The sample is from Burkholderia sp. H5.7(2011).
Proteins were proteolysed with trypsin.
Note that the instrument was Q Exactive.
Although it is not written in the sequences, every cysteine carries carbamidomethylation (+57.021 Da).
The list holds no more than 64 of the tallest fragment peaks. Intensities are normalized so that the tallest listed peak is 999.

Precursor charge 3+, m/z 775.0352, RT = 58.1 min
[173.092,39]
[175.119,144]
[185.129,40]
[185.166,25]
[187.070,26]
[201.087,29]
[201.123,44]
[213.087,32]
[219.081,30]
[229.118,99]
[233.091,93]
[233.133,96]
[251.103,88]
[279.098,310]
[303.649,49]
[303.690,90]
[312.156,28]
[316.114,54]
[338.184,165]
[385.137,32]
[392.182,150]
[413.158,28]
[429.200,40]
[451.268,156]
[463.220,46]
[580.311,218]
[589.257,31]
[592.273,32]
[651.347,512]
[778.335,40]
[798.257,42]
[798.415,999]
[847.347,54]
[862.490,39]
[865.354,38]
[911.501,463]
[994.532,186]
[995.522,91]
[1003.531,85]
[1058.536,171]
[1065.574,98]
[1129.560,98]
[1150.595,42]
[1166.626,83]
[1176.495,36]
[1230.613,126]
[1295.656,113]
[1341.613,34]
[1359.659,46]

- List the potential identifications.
  YDLAEDASVETAM(+15.99)IFAELYR, 99%

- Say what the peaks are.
  int TA: 173.09
y1: 175.12
int LA: 185.13
int DA: 187.07
int AE: 201.09
int DL-28: 201.12
int AM(+15.99): 219.08
int DL: 229.12
a2: 251.10
b2: 279.10
int AED: 316.11
y2: 338.18
b3: 392.18
int DLAE: 429.20
y3: 451.27
b4: 463.22
y4: 580.31
y5: 651.35
b7: 778.34
y6: 798.42
b8-18: 847.35
b8: 865.35
y7: 911.50
y8-64: 994.53
y8: 1058.54
y9-64: 1065.57
y9: 1129.56
y10-64: 1166.63
b11-18: 1176.50
y10: 1230.61
y11: 1359.66

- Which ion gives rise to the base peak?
  The ion observed at m/z 798.415 is y6. It represents the last 6 residues (FAELYR), charge 1+.

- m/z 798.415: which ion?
  The peak at m/z 798.415 is the ion y6, which here means the last 6 residues (FAELYR), charge 1+.